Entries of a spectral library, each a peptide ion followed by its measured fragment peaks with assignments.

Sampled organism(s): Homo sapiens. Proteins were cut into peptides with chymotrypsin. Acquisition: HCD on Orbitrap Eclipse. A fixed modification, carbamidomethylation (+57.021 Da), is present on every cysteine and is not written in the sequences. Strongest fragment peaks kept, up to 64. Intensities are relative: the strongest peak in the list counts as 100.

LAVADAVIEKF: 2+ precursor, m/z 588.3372
185.128 = 100% b2+,
892.484 = 85% y8+,
157.133 = 71% a2+,
991.553 = 60% y9+,
821.446 = 44% y7+,
357.178 = 41% int(AVAD),
129.102 = 39%,
263.140 = 39%,
143.118 = 36% int(AV-CO),
294.182 = 36% y2+,
189.123 = 36%,
166.086 = 35% y1+,
1062.591 = 32% y10+,
284.197 = 32% b3+,
536.310 = 32% y4+,
132.102 = 29%,
171.113 = 29% int(AV),
240.135 = 29% int(EK-H2O),
120.080 = 28% immonium F,
326.172 = 28%,
470.263 = 24% b5+,
423.227 = 23% y3+,
286.141 = 23% int(VAD),
706.417 = 22% y6+,
217.136 = 20%,
341.183 = 16%,
635.379 = 16% y5+,
456.248 = 15%,
487.772 = 14% y9-NH3++,
223.108 = 14%,
798.425 = 13%,
329.183 = 13%,
260.161 = 13%,
399.225 = 13% int(DAVI),
239.176 = 13%,
528.272 = 12%,
569.331 = 12%,
599.312 = 12%,
181.557 = 11%,
725.459 = 11%,
400.220 = 11%,
727.390 = 11%,
237.091 = 11%,
780.421 = 10%,
688.379 = 9%,
173.128 = 9%,
527.285 = 9%,
405.216 = 9% y3-H2O+,
816.430 = 9%,
399.714 = 9%,
258.109 = 9% int(ADA),
371.232 = 9% int(IEK),
201.123 = 9%,
541.303 = 9% b6+,
258.145 = 8% int(EK),
717.365 = 8%,
242.150 = 8% int(AVA),
486.222 = 8%,
243.134 = 8% int(IE),
215.138 = 8% int(IE-CO),
903.524 = 8%,
428.256 = 7%,
364.195 = 7%,
760.357 = 7%
Match probability: 99%

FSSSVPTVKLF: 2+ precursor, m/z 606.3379
695.337 = 100%,
376.187 = 94%,
932.447 = 69%,
120.080 = 62% immonium F,
704.435 = 51% y6+,
677.325 = 40%,
201.123 = 37%,
950.459 = 35%,
539.356 = 34%,
426.272 = 33%,
129.102 = 32%,
238.118 = 31%,
235.107 = 26% b2+,
882.482 = 26%,
580.310 = 25%,
267.109 = 25%,
207.113 = 23% a2+,
150.058 = 23%,
233.164 = 23%,
263.141 = 20%,
261.160 = 19% y2-H2O+,
280.166 = 19%,
407.265 = 17% y3+,
863.429 = 17%,
229.118 = 17%,
373.152 = 16%,
449.216 = 16%,
298.176 = 16%,
173.128 = 15%,
256.129 = 15%,
391.161 = 14% b4-H2O+,
396.698 = 14%,
304.130 = 14% b3-H2O+,
914.440 = 14%,
228.170 = 13%,
467.226 = 13%,
166.086 = 13% y1+,
231.171 = 12%,
354.141 = 11%,
521.345 = 11%,
562.301 = 11%,
518.263 = 10%,
244.092 = 10%,
136.076 = 9%,
182.081 = 9%,
352.719 = 9% y6++,
181.557 = 9%,
181.098 = 9%,
982.548 = 8%,
217.098 = 8% b2-H2O+,
343.160 = 8%,
249.098 = 8%,
342.203 = 8%,
490.229 = 7% b5-H2O+,
432.218 = 7%,
981.555 = 7%,
480.244 = 7%,
215.138 = 7%,
977.566 = 7% y9+,
472.219 = 7%,
188.070 = 7%,
506.336 = 6% y4+,
659.309 = 6%,
664.366 = 6%
Match probability: 99%